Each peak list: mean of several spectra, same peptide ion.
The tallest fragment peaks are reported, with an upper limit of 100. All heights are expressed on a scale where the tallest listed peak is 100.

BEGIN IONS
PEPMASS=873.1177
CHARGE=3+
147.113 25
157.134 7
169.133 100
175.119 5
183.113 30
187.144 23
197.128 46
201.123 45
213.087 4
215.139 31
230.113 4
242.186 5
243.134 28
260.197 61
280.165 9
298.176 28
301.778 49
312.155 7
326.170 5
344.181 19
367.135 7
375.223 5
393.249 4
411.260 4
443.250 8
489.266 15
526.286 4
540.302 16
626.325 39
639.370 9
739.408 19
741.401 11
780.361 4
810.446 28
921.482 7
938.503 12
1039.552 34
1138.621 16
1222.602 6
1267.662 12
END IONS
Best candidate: GGVVY(ph)RLDPVTLEVTQAIHNDLK (0.80); alternatively GGVVYRLDPVT(ph)LEVTQAIHNDLK (0.20)
Same sequence; the site is what is uncertain.
Protein match: Uncharacterized protein YncE (yncE, P76116) | Organism: Escherichia coli
Matched peaks (top candidate):
147.11 y1+
242.19 y2-H2O+
260.20 y2+
280.17 int(PVT-H2O)
298.18 int(PVT)
312.16 int(DPV)
326.17 int(LDP)
344.18 int(TLE)
367.14 int(HND)
375.22 y3+
411.26 int(PVTL)
443.25 int(VTLE)
489.27 y4+
540.30 int(PVTLE)
626.33 y5+
639.37 int(PVTLEV)
739.41 y6+
741.40 y13++
810.45 y7+
921.48 y8-NH3+
938.50 y8+
1039.55 y9+
1138.62 y10+
1267.66 y11+

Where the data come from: Species of origin: Escherichia coli. Fragmentation: HCD.